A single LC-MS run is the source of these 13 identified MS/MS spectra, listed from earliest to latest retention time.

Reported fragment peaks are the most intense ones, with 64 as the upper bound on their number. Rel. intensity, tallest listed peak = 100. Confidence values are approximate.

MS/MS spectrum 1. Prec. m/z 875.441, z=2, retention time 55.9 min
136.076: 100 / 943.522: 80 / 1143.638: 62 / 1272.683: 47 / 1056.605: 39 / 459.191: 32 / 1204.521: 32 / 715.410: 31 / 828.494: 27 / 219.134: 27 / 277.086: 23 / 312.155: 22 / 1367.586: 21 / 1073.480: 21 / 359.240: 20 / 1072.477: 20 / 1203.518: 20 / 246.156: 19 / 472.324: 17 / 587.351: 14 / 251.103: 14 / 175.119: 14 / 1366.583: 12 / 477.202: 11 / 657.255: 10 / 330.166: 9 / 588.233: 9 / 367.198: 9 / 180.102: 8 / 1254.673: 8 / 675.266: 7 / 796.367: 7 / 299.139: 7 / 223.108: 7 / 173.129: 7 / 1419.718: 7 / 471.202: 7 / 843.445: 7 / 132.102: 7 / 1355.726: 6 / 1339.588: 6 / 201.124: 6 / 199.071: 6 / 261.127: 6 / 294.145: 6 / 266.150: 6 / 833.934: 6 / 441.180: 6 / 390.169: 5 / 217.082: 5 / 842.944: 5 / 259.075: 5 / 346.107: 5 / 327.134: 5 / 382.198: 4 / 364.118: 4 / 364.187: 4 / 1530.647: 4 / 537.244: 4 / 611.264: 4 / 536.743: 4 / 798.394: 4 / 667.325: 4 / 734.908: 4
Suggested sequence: ESLM[Oxidation]ESIDIQDIIAR at M+1 (99%)
PTMs: oxidation on M4 | Theoretical neutral mass: 1747.8662 Da
Fragment ions: 173.129 = int. SL-28, 175.119 = y1, 199.071 = b2-18, 201.124 = int. SL, 217.082 = b2, 246.156 = y2, 259.075 = int. M[Oxidation]E-18, 261.127 = int. LM[Oxidation], 277.086 = int. M[Oxidation]E, 312.155 = b3-18, 330.166 = b3, 346.107 = int. M[Oxidation]ES-18, 359.240 = y3, 364.118 = int. M[Oxidation]ES, 390.169 = int. LM[Oxidation]E, 459.191 = b4-18, 472.324 = y4, 477.202 = b4, 587.351 = y5, 588.233 = b5-18, 675.266 = b6-18, 715.410 = y6, 828.494 = y7, 842.944 = precursor-64(2+), 843.445 = precursor-64(2+) M+1, 943.522 = y8, 1056.605 = y9, 1143.638 = y10, 1254.673 = y11-18, 1272.683 = y11, 1355.726 = y12-64, 1419.718 = y12

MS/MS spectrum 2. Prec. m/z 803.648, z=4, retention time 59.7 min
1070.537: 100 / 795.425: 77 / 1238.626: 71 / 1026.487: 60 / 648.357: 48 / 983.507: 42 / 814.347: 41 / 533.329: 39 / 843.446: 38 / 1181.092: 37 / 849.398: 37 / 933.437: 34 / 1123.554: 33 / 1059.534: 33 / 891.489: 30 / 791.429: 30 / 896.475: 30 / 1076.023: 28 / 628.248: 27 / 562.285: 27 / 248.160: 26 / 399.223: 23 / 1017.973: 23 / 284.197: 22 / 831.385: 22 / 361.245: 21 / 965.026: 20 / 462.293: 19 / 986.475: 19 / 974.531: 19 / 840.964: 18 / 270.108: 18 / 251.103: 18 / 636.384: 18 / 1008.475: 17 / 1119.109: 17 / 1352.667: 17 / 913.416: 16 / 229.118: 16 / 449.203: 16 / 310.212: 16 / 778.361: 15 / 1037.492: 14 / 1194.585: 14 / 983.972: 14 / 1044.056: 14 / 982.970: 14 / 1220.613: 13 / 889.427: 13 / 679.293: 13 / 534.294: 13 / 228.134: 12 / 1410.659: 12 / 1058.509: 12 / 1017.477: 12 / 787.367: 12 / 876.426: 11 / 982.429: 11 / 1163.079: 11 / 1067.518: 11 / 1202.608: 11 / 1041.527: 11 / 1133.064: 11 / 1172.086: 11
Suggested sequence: GILDYN[Deamidated]TAPLVSVDFNHNPASSTFDATLTK at M+2 (90%)
PTMs: deamidation on N6 | Theoretical neutral mass: 3208.5564 Da
Fragment ions: 229.118 = int. LD, 248.160 = y2, 284.197 = b3, 310.212 = int. PLV, 361.245 = y3, 399.223 = b4, 449.203 = int. SVDF, 462.293 = y4, 533.329 = y5, 534.294 = a5, 562.285 = b5, 648.357 = y6, 778.361 = b7, 795.425 = y7, 831.385 = b8-18, 849.398 = b8, 896.475 = y8, 933.437 = y17(2+), 982.970 = y18(2+), 983.507 = y9, 986.475 = b18(2+), 1017.477 = y19-18(2+), 1017.973 = y19-17(2+), 1026.487 = y19(2+), 1041.527 = b10-18, 1059.534 = b10, 1070.537 = y10, 1076.023 = y20(2+), 1123.554 = y11-18, 1172.086 = y22-18(2+), 1181.092 = y22(2+), 1220.613 = y12-18, 1238.626 = y12, 1352.667 = y13

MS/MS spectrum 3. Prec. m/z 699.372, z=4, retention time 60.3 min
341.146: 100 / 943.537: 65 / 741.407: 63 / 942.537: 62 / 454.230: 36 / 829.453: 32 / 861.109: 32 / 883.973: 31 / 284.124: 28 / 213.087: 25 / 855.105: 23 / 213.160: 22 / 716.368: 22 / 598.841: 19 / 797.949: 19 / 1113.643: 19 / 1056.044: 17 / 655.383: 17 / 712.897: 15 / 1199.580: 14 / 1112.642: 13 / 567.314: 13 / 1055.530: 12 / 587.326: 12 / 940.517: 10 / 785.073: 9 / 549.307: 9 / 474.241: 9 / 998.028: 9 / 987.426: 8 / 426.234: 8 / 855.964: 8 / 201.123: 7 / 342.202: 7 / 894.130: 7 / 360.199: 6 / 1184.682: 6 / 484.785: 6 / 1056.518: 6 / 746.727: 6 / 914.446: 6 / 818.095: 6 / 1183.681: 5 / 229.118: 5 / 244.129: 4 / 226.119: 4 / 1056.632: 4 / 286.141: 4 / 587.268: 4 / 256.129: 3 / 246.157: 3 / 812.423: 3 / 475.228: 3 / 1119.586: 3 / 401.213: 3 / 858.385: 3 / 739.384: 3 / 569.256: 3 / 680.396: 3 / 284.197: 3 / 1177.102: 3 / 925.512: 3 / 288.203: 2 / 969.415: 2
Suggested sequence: LVEVDKDDLGDLGDIVELVAQRPER at M+1 (99%)
PTMs: none | Theoretical neutral mass: 2792.4556 Da
Fragment ions: 213.160 = b2, 284.197 = int. LVA, 286.141 = int. DLG, 342.202 = b3, 401.213 = y3, 484.785 = y8(2+), 549.307 = y9(2+), 598.841 = y10(2+), 655.383 = y11(2+), 712.897 = y12(2+), 739.384 = y6-17, 741.407 = y13(2+), 746.727 = y20(3+), 785.073 = y21(3+), 797.949 = y14(2+), 818.095 = y22(3+), 861.109 = y23(3+), 883.973 = y16(2+), 894.130 = y24(3+), 914.446 = b8, 940.517 = y17(2+), 998.028 = y18(2+), 1119.586 = y20(2+), 1177.102 = y21(2+), 1199.580 = b11

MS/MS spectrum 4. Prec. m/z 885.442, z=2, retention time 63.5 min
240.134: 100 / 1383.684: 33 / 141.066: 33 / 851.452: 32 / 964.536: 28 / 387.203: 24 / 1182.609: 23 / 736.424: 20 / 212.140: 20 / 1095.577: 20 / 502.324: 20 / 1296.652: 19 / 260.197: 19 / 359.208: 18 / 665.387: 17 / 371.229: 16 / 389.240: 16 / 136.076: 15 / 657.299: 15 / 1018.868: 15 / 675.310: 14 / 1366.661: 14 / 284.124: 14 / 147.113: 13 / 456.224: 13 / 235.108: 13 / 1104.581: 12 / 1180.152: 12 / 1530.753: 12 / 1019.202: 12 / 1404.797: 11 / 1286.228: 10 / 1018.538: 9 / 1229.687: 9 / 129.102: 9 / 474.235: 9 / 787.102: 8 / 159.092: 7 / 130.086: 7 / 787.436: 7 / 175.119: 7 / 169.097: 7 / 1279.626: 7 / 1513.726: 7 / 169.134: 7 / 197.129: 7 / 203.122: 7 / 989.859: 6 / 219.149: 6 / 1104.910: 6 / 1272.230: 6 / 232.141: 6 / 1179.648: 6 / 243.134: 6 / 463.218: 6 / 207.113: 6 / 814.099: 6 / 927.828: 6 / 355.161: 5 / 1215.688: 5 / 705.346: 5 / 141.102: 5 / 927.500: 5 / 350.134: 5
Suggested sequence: [Delta:H(2)C(2)]-GGVFSNSMIDAYIELK (90%)
PTMs: an acetaldehyde adduct on the N-terminus | Theoretical neutral mass: 1768.8706 Da
Fragment ions: 129.102 = y1-18, 130.086 = y1-17, 136.076 = immonium Y, 141.066 = b2, 147.113 = y1, 207.113 = int. FS-28, 212.140 = a3, 235.108 = int. FS, 240.134 = b3, 243.134 = int. IE, 260.197 = y2, 350.134 = int. DAY, 359.208 = a4, 371.229 = y3-18, 387.203 = b4, 389.240 = y3, 456.224 = b5-18, 463.218 = int. IDAY, 474.235 = b5, 502.324 = y4, 657.299 = b7-18, 665.387 = y5, 675.310 = b7, 736.424 = y6, 851.452 = y7, 964.536 = y8, 1095.577 = y9, 1182.609 = y10, 1279.626 = y11-17, 1296.652 = y11, 1366.661 = y12-17, 1383.684 = y12, 1513.726 = y13-17, 1530.753 = y13

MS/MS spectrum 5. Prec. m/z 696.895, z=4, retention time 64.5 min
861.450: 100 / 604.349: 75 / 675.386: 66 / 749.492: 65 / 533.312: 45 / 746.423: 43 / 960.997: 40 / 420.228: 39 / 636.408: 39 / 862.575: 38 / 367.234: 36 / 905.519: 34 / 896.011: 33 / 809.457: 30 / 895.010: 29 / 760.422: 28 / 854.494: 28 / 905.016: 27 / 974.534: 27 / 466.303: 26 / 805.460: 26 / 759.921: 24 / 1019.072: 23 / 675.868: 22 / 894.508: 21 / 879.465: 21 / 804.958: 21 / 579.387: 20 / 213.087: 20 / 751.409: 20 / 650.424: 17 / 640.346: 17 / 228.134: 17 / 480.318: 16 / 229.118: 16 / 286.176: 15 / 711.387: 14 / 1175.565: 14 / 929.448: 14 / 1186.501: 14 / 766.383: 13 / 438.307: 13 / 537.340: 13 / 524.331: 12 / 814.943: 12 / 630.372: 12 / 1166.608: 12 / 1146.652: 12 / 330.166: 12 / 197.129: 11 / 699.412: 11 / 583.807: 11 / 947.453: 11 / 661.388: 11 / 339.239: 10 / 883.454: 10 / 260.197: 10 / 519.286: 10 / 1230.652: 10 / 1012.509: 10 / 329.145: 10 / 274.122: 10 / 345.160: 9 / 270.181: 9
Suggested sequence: VPLGVIGIIYESRPNVTIDAAALC[Carbamidomethyl]LK at M+2 (98%)
PTMs: carbamidomethylation on C24 | Theoretical neutral mass: 2781.5463 Da
Fragment ions: 197.129 = b2, 229.118 = int. ID, 260.197 = y2, 270.181 = int. LGV, 274.122 = int. LC[Carbamidomethyl], 329.145 = int. DAAA, 330.166 = int. TID, 339.239 = a4, 345.160 = int. ALC[Carbamidomethyl], 367.234 = b4, 420.228 = y3, 438.307 = a5, 466.303 = b5, 480.318 = int. PLGVI, 533.312 = y4, 537.340 = int. PLGVIG, 579.387 = b6, 604.349 = y5, 636.408 = b7, 675.386 = y6, 699.412 = b13(2+), 746.423 = y7, 749.492 = b8, 804.958 = b15(2+), 805.460 = b15(2+) M+1, 814.943 = y15(2+), 854.494 = b16(2+), 861.450 = y8, 862.575 = b9, 879.465 = y16(2+), 896.011 = b17-18(2+), 905.016 = b17(2+), 905.519 = b17(2+) M+1, 960.997 = y17(2+), 974.534 = y9, 1019.072 = b19(2+)

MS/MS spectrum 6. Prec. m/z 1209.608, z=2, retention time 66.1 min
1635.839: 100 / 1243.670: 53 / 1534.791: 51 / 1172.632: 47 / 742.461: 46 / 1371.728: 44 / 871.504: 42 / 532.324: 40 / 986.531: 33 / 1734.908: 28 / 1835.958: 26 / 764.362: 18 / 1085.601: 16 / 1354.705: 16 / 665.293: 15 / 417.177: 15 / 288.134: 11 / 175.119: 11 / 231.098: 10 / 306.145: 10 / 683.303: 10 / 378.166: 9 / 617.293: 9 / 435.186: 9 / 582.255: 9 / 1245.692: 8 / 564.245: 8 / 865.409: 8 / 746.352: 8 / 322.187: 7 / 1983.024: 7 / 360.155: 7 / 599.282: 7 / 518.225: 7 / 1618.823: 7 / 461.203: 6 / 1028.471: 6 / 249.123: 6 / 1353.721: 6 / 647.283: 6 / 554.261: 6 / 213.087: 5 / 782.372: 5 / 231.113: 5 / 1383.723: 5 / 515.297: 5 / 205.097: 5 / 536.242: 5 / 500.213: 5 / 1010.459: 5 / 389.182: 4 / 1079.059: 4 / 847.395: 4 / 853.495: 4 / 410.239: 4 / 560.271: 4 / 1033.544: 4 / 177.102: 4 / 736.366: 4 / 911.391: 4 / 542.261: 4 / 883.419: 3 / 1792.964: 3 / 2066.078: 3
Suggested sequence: GFTEFTVTYQASVDEPLPLFR at M+1 (99%)
PTMs: none | Theoretical neutral mass: 2416.1951 Da
Fragment ions: 175.119 = y1, 177.102 = a2, 205.097 = b2, 213.087 = int. TE-18, 231.098 = int. TE, 231.113 = int. FT-18, 249.123 = int. FT, 288.134 = b3-18, 306.145 = b3, 322.187 = y2, 360.155 = int. FTE-18, 378.166 = int. FTE, 417.177 = b4-18, 435.186 = b4, 515.297 = y4-17, 532.324 = y4, 554.261 = a5, 564.245 = b5-18, 582.255 = b5, 665.293 = b6-18, 683.303 = b6, 742.461 = y6, 764.362 = b7-18, 782.372 = b7, 853.495 = y7-18, 865.409 = b8-18, 871.504 = y7, 883.419 = b8, 986.531 = y8, 1028.471 = b9-18, 1085.601 = y9, 1172.632 = y10, 1243.670 = y11, 1353.721 = y12-18, 1354.705 = y12-17, 1371.728 = y12, 1534.791 = y13, 1618.823 = y14-17, 1635.839 = y14, 1734.908 = y15, 1835.958 = y16, 1983.024 = y17

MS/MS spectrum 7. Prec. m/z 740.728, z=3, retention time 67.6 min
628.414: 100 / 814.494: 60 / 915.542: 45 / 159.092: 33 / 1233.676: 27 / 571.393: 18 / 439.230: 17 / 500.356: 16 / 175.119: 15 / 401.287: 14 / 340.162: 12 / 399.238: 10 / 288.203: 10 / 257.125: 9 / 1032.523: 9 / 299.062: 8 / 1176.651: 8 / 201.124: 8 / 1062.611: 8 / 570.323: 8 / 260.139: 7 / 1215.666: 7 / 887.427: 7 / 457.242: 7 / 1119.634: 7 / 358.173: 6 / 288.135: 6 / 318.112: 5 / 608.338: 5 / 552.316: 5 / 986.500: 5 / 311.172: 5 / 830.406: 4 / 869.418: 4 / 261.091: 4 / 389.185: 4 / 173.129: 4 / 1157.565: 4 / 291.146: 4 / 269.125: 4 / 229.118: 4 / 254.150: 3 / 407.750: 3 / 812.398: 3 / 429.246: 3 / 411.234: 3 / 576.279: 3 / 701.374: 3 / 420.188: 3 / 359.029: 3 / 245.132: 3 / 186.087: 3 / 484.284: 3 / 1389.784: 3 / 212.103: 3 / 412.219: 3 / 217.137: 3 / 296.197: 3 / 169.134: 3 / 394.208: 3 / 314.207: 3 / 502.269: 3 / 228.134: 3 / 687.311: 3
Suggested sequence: AGQTVLMEGVGGGFTWGAVLLR at M+1 (99%)
PTMs: none | Theoretical neutral mass: 2218.1569 Da
Fragment ions: 159.092 = immonium W, 173.129 = int. TV-28, 175.119 = y1, 186.087 = int. GQ, 201.124 = int. TV, 217.137 = int. LM-28, 228.134 = int. GAV, 245.132 = int. LM, 257.125 = b3, 260.139 = int. TW-28, 261.091 = int. ME, 288.135 = int. TW, 288.203 = y2, 296.197 = int. TVL-18, 314.207 = int. TVL, 318.112 = int. MEG, 340.162 = b4-18, 358.173 = b4, 399.238 = y7-17(2+), 401.287 = y3, 407.750 = y7(2+), 429.246 = a5, 439.230 = b5-18, 457.242 = b5, 500.356 = y4, 552.316 = b6-18, 570.323 = b6, 571.393 = y5, 608.338 = y12-18(2+), 628.414 = y6, 812.398 = b8-18, 814.494 = y7, 830.406 = b8, 869.418 = b9-18, 887.427 = b9, 915.542 = y8, 986.500 = b10, 1062.611 = y9, 1119.634 = y10, 1157.565 = b13, 1176.651 = y11, 1215.666 = y12-18, 1233.676 = y12

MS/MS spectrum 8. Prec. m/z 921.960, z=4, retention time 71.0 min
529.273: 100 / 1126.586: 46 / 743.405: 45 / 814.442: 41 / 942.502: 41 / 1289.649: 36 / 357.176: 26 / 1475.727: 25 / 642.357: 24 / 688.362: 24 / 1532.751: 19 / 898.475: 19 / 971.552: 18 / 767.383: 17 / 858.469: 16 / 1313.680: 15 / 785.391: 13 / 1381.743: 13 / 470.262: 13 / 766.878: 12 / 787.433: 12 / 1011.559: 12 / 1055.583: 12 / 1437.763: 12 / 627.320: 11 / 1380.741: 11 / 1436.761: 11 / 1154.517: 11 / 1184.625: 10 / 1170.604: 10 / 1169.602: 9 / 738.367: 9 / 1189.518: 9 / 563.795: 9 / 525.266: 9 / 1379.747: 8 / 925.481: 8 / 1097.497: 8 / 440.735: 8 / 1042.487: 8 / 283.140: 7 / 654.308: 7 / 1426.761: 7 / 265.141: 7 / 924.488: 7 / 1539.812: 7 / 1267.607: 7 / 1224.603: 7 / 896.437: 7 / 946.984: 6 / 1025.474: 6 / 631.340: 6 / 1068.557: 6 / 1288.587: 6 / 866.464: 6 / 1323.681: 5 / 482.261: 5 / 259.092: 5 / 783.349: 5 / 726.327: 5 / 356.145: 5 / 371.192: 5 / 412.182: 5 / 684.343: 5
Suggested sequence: RQDQVGTLLDYWGPEELQELEEIQATLPAEGR at M+1 (99%)
PTMs: none | Theoretical neutral mass: 3682.8115 Da
Fragment ions: 259.092 = int. EE, 265.141 = y5(2+), 356.145 = int. PEE, 371.192 = int. ELQ, 440.735 = b8-18(2+), 529.273 = y5, 563.795 = b10(2+), 627.320 = b5, 642.357 = y6, 684.343 = b6, 726.327 = int. PEELQE, 738.367 = b12(2+), 743.405 = y7, 766.878 = b13(2+), 767.383 = b7-18, 785.391 = b7, 814.442 = y8, 898.475 = b8, 924.488 = y9-18, 925.481 = y9-17, 942.502 = y9, 1011.559 = b9, 1055.583 = y10, 1126.586 = b10, 1184.625 = y11, 1289.649 = b11, 1313.680 = y12, 1426.761 = y13, 1475.727 = b12, 1532.751 = b13

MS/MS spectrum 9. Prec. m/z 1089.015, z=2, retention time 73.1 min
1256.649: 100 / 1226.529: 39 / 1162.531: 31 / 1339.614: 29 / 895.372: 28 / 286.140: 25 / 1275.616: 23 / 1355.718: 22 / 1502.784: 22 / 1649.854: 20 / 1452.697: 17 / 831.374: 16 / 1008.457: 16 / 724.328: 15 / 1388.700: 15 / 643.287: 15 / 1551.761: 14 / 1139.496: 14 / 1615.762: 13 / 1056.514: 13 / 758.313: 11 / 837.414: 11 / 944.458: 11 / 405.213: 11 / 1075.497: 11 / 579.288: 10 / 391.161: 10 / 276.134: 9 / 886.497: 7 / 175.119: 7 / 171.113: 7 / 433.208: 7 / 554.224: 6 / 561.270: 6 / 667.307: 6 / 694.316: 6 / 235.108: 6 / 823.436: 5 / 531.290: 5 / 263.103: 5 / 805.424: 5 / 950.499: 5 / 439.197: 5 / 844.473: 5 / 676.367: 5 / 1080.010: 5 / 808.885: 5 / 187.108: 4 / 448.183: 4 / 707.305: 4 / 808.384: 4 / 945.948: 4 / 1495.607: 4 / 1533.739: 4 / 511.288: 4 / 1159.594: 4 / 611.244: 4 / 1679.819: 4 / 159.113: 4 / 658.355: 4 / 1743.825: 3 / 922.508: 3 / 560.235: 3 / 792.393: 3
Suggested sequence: GIDFQYLLSMIHDSFM[Oxidation]SR at M+1 (99%)
PTMs: oxidation on M16 | Theoretical neutral mass: 2175.0129 Da
Fragment ions: 171.113 = b2, 175.119 = y1, 286.140 = b3, 391.161 = int. DFQ, 405.213 = a4, 433.208 = b4, 439.197 = int. FQY, 554.224 = int. DFQY, 561.270 = b5, 579.288 = y5-64, 643.287 = y5, 694.316 = y6-64, 707.305 = b6-17, 724.328 = b6, 758.313 = y6, 808.384 = y13(2+), 808.885 = y13(2+) M+1, 831.374 = y7-64, 837.414 = b7, 895.372 = y7, 922.508 = a8, 944.458 = y8-64, 945.948 = y15(2+), 950.499 = b8, 1008.457 = y8, 1056.514 = precursor-64(2+), 1075.497 = y9-64, 1080.010 = precursor-17(2+), 1139.496 = y9, 1162.531 = y10-64, 1226.529 = y10, 1275.616 = y11-64, 1339.614 = y11, 1388.700 = y12-64, 1452.697 = y12, 1533.739 = b13, 1551.761 = y13-64, 1615.762 = y13, 1679.819 = y14-64, 1743.825 = y14

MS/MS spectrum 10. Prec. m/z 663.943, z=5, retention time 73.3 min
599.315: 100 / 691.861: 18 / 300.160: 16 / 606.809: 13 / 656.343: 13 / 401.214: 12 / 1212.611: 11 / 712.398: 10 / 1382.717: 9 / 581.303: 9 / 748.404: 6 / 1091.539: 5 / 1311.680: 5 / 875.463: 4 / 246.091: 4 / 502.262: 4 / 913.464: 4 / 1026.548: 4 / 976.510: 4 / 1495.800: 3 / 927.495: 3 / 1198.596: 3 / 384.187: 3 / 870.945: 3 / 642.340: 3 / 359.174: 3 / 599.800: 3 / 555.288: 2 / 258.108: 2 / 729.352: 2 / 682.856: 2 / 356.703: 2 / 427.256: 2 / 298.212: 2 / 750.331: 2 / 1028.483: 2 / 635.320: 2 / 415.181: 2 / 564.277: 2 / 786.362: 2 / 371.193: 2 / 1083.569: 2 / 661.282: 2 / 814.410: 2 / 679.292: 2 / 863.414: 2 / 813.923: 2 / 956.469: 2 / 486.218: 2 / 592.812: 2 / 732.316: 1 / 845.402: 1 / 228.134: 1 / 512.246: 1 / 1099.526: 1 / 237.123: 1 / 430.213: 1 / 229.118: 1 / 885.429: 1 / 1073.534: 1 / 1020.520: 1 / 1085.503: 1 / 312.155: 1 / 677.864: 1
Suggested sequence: LALEGDKGELGEVAIMNLADALDTYIPTPER at M+1 (99%)
PTMs: none | Theoretical neutral mass: 3313.6752 Da
Fragment ions: 228.134 = int. NL, 229.118 = int. EV, 246.091 = int. MN, 258.108 = int. ADA, 298.212 = b3, 300.160 = y5(2+), 356.703 = y6(2+), 359.174 = int. IMN, 371.193 = int. ALEG, 384.187 = y3-17, 401.214 = y3, 415.181 = int. LEGD, 427.256 = b4, 430.213 = int. AIMN, 502.262 = y4, 606.809 = b12(2+), 656.343 = b13(2+), 682.856 = b14-18(2+), 691.861 = b14(2+), 712.398 = y6, 748.404 = b15(2+), 813.923 = b16(2+), 870.945 = b17(2+), 875.463 = y7, 913.464 = b9, 927.495 = b18(2+), 976.510 = y8, 1020.520 = b20(2+), 1026.548 = b10, 1073.534 = y9-18, 1083.569 = b11, 1091.539 = y9, 1212.611 = b12, 1311.680 = b13, 1382.717 = b14, 1495.800 = b15

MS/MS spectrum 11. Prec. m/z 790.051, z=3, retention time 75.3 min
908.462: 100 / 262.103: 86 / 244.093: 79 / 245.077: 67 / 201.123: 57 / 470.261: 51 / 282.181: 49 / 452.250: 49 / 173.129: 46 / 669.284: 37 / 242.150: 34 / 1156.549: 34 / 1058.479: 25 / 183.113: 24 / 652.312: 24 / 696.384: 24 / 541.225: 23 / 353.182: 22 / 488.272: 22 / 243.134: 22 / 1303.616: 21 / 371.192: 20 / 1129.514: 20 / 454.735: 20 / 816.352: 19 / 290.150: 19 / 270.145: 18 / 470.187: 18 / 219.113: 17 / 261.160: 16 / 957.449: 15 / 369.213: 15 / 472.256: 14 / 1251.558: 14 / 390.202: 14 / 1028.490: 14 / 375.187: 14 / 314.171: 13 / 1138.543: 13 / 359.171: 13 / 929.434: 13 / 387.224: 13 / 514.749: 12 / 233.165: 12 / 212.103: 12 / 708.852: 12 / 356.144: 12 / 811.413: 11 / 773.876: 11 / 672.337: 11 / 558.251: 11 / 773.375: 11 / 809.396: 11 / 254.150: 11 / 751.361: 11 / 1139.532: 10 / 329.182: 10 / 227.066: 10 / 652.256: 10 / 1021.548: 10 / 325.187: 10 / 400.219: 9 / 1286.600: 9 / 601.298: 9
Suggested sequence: VTVSTPEENAQFLEAFAASLQD at M+1 (90%)
PTMs: none | Theoretical neutral mass: 2366.1278 Da
Fragment ions: 173.129 = a2, 183.113 = b2-18, 201.123 = b2, 219.113 = int. AF, 233.165 = int. FL-28, 242.150 = int. LQ, 243.134 = int. LE, 244.093 = y2-18, 245.077 = y2-17, 261.160 = int. FL, 262.103 = y2, 282.181 = b3-18, 290.150 = int. AFA, 314.171 = int. LEA, 329.182 = int. SLQ, 356.144 = int. PEE, 369.213 = b4-18, 375.187 = y3, 387.224 = b4, 390.202 = int. FLE, 400.219 = int. ASLQ, 470.187 = int. PEEN, 470.261 = b5-18, 488.272 = b5, 541.225 = int. PEENA, 669.284 = int. PEENAQ, 751.361 = y7, 957.449 = b9, 1028.490 = b10, 1138.543 = b11-18, 1156.549 = b11, 1286.600 = b12-17, 1303.616 = b12

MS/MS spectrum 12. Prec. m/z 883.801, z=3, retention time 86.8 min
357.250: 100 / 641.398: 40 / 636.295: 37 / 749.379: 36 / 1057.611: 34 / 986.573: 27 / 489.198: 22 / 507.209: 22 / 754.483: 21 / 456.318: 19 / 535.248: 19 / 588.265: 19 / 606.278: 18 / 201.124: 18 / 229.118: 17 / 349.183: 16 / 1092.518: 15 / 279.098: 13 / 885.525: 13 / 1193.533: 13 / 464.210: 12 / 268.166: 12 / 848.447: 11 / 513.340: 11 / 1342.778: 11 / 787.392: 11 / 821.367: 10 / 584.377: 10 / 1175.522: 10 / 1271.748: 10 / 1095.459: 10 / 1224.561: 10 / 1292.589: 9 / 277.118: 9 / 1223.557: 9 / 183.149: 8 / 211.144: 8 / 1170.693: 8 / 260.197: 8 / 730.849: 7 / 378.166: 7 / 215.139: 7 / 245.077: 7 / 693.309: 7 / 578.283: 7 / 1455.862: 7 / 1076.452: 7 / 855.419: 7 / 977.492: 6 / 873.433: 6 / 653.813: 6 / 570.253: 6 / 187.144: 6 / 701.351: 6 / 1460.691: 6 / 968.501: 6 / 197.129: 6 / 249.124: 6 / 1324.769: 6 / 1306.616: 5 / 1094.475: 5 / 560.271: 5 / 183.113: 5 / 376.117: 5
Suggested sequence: EVYDVSGAGDTVIATLATMLGAGVPLK at M+1 (99%)
PTMs: none | Theoretical neutral mass: 2647.3779 Da
Fragment ions: 183.149 = int. PL-28, 187.144 = int. TL-28, 197.129 = int. VP, 201.124 = a2, 211.144 = int. PL, 215.139 = int. TL, 229.118 = b2, 260.197 = y2, 279.098 = int. YD, 357.250 = y3, 378.166 = int. VYD, 456.318 = y4, 489.198 = b4-18, 507.209 = b4, 513.340 = y5, 578.283 = a5, 584.377 = y6, 588.265 = b5-18, 606.278 = b5, 641.398 = y7, 693.309 = b6, 754.483 = y8, 821.367 = b8, 885.525 = y9, 986.573 = y10, 1057.611 = y11, 1076.452 = b11-18, 1170.693 = y12, 1175.522 = b12-18, 1193.533 = b12, 1271.748 = y13, 1306.616 = b13, 1324.769 = y14-18, 1342.778 = y14, 1455.862 = y15, 1460.691 = b15-18

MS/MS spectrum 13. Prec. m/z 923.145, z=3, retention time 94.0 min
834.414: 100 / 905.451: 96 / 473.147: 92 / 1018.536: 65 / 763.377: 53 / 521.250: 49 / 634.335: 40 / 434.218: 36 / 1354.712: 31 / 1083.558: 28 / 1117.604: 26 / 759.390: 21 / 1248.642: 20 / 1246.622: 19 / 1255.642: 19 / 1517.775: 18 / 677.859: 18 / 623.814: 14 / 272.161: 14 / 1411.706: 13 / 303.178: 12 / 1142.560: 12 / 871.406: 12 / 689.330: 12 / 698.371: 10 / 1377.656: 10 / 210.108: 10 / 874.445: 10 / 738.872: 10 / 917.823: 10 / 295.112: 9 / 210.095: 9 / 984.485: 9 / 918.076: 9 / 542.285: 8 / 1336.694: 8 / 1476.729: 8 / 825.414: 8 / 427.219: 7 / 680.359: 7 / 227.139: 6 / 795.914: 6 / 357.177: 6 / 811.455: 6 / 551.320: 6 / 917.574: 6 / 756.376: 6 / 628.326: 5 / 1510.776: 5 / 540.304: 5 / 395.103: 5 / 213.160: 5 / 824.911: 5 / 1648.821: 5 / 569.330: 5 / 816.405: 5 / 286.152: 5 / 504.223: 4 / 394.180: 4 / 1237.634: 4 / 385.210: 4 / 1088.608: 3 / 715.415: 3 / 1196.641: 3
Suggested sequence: SALPSLELTDDIVYMVLAAEISMQR at M+2 (99%)
PTMs: none | Theoretical neutral mass: 2764.4027 Da
Fragment ions: 213.160 = int. IV, 272.161 = b3, 286.152 = y2-17, 295.112 = int. YM, 303.178 = y2, 385.210 = int. LAAE, 394.180 = int. VYM, 427.219 = int. PSLE, 434.218 = y3, 504.223 = y4-17, 521.250 = y4, 540.304 = int. PSLEL, 551.320 = b6-18, 569.330 = b6, 634.335 = y5, 680.359 = b7-18, 698.371 = b7, 763.377 = y6, 811.455 = b8, 816.405 = y7-18, 834.414 = y7, 905.451 = y8, 1018.536 = y9, 1117.604 = y10, 1142.560 = b11, 1237.634 = b12-18, 1248.642 = y11, 1255.642 = b12, 1336.694 = b13-18, 1354.712 = b13, 1411.706 = y12, 1510.776 = y13, 1517.775 = b14, 1648.821 = b15

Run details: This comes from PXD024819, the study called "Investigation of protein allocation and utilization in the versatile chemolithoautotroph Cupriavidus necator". Species of origin: Cupriavidus necator H16. Experimental condition: strain: H16 (DSM 428); genome: GCA_000009285.2; material: whole cells; setting: chemostat steady state; medium: minimal medium, ammonium limitation (fructose carbon source); dilution rate: 0.25 per hour. The protease used was trypsin. The instrument was Q Exactive HF, and the fragmentation method was HCD.